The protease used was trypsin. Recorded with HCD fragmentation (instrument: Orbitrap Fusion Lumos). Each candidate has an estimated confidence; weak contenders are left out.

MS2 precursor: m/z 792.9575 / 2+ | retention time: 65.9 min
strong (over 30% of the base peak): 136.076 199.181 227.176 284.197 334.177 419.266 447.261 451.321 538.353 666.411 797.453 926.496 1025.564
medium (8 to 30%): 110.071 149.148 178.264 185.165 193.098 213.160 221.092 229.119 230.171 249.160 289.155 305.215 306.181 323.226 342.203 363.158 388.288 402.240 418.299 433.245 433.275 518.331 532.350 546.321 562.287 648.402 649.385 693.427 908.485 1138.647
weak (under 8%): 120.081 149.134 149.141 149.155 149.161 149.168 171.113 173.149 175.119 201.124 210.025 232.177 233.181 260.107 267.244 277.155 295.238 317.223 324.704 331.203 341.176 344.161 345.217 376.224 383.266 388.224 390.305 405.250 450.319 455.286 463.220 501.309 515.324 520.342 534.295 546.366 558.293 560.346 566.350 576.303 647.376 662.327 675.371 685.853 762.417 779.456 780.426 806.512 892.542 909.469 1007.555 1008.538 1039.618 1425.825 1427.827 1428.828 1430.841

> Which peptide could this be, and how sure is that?
ILGYIVEMQSK[TMTpro], firm, 99%

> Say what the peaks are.
* 136.076 = imm. Y
* 171.113 = LG internal
* 185.165 = IV-CO internal
* 193.098 = GY-CO internal
* 199.181 = a2
* 201.124 = VE-CO internal
* 213.160 = IV internal
* 221.092 = GY internal
* 227.176 = b2
* 229.119 = VE internal
* 249.160 = YI-CO internal
* 260.107 = MQ internal
* 277.155 = YI internal
* 284.197 = b3
* 305.215 = cleaved tag
* 334.177 = LGY internal
* 342.203 = IVE internal
* 376.224 = YIV internal
* 419.266 = a4
* 433.245 = GYIV internal
* 447.261 = b4
* 451.321 = y1
* 520.342 = y2-H2O
* 532.350 = a5
* 538.353 = y2
* 560.346 = b5
* 648.402 = y3-H2O
* 649.385 = y3-NH3
* 666.411 = y3
* 780.426 = y4-NH3
* 797.453 = y4
* 908.485 = y5-H2O
* 909.469 = y5-NH3
* 926.496 = y5
* 1007.555 = y6-H2O
* 1008.538 = y6-NH3
* 1025.564 = y6
* 1138.647 = y7

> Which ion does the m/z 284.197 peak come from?
m/z 284.197 is labelled b3, which refers to the first 3 residues (ILG), charge 1+.

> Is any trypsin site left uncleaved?
Count: 0.

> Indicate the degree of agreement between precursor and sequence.
Using the theoretical m/z of 792.9532, one obtains an error of +5.5 ppm.